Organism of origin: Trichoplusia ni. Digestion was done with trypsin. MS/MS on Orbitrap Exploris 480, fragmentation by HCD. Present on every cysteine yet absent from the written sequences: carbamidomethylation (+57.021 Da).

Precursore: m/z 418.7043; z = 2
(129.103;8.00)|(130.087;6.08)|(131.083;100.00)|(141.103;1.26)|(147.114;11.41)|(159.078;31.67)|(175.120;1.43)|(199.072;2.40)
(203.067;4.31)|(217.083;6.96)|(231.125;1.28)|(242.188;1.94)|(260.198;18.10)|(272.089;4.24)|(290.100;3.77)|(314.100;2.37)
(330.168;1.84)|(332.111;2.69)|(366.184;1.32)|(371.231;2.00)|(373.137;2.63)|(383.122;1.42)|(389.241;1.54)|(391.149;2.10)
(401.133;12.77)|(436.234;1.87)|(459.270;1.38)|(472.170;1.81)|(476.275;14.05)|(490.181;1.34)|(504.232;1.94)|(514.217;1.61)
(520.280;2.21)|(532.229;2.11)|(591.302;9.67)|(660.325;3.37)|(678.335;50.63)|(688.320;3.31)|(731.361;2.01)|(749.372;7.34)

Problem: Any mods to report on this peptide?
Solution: No.

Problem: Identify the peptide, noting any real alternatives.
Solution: SASDSEIK
Certainty: 0.99

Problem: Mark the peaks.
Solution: 129.103: y1-H2O, 130.087: y1-NH3, 131.083: a2, 147.114: y1, 159.078: b2, 199.072: int SE-H2O, 203.067: int SD, 217.083: int SE, 242.188: y2-H2O, 260.198: y2, 272.089: int SDS-H2O, 290.100: int SDS, 314.100: int DSE-H2O, 330.168: int SEI, 332.111: int DSE, 366.184: y7-H2O^2, 371.231: y3-H2O, 389.241: y3, 476.275: y4, 591.302: y5, 660.325: y6-H2O, 678.335: y6, 731.361: y7-H2O, 749.372: y7

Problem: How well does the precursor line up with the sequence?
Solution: Taking 418.7034 as the calculated m/z, the error equals +2.1 ppm.

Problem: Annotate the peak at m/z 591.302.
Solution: Ion y5 is the peak at m/z 591.302: the last 5 residues (DSEIK), charge 1+.

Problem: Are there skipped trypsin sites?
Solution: None.